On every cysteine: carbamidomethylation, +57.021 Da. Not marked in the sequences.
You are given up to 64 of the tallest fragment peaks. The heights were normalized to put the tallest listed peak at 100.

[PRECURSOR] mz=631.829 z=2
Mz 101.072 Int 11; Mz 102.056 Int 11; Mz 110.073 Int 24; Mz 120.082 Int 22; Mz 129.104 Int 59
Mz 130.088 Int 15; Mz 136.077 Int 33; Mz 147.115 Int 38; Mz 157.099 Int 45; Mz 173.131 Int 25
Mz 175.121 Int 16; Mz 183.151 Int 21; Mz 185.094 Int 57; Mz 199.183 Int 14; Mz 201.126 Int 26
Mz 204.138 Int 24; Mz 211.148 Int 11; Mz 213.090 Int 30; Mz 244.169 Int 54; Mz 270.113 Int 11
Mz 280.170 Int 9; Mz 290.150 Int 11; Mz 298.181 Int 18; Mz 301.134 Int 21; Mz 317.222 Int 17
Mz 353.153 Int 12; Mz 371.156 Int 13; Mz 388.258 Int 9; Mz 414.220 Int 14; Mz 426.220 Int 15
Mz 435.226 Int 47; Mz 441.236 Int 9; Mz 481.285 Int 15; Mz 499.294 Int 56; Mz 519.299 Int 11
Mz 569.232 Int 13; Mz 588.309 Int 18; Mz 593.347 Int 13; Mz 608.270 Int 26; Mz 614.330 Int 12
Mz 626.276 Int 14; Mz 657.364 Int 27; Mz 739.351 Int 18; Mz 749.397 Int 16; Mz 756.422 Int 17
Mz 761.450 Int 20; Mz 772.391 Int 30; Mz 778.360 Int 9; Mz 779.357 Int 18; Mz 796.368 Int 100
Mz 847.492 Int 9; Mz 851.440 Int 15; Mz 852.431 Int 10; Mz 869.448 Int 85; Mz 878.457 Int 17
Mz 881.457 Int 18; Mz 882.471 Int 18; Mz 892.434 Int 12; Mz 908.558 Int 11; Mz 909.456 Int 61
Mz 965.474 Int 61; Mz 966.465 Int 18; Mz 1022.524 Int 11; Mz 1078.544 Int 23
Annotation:
102.056,immonium E
129.104,y1-H2O
130.088,y1-NH3
147.115,y1
157.099,a2
185.094,b2
204.138,y2
280.170,b3-H2O
298.181,b3
317.222,y3
388.258,y4
519.299,y5
588.309,y11²⁺
749.397,y7
965.474,y9
1078.544,y10
Likeliest peptide: SPLSETEMALGK
ID confidence: 99%
Mods: none; Molecular formula: C53H91N13O20S; Theoretical neutral mass: 1261.6224 Da; Explained intensity: 28%; Bonds covered: 9 of 11; Protein: Microtubule-associated protein 4 (MAP4, P27816); Residues: 507-518; Taxon: Homo sapiens; Measured neutral mass: 1261.643 Da

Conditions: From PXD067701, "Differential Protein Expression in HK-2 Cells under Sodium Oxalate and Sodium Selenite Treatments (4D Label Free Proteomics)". In terms of species, the sample is from Homo sapiens. Recorded for this sample: strain: HK-2; material: cells; treatment: sodium oxalate. The proteins were cleaved with trypsin. The instrument was Q Exactive, and the fragmentation method was HCD.